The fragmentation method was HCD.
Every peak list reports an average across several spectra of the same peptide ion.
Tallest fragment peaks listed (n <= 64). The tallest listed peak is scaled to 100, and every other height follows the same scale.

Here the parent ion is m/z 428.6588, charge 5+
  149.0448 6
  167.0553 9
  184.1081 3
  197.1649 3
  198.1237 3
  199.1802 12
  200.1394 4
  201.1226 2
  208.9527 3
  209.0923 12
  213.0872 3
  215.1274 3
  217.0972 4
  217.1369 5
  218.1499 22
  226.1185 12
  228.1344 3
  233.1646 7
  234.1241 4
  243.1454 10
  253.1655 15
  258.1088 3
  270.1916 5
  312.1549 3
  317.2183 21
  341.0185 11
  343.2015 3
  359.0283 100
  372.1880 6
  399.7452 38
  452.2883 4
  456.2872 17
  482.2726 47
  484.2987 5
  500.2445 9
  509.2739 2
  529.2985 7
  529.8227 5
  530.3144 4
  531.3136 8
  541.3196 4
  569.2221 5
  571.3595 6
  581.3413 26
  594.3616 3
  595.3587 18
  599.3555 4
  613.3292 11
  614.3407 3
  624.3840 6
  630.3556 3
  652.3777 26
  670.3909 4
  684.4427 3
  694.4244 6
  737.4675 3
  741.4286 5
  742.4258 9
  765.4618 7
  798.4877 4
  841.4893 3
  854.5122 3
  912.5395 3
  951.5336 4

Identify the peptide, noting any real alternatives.
NKEGALKLINFLLRPDVAK (99%)

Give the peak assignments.
* 200.1394 = y2-H2O
* 201.1226 = y2-NH3
* 218.1499 = y2
* 226.1185 = b2-NH3
* 243.1454 = b2
* 258.1088 = int. EGA
* 312.1549 = int. PDV
* 317.2183 = y3
* 343.2015 = y6^2
* 372.1880 = b3
* 399.7452 = y7^2
* 456.2872 = y8^2
* 482.2726 = int. LRPD
* 484.2987 = b9^2
* 500.2445 = b5
* 529.2985 = y5
* 529.8227 = y9^2
* 541.3196 = b10^2
* 613.3292 = b6
* 614.3407 = b6 13C
* 741.4286 = b7
* 798.4877 = y7
* 854.5122 = b8

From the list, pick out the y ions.
y2, y3, y5, y6, y7, y8 and y9.

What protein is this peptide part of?
Spermidine/putrescine-binding periplasmic protein (potD, P0AFK9), residues 267 to 285.

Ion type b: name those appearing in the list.
b2, b3, b5, b6, b7, b8, b9 and b10.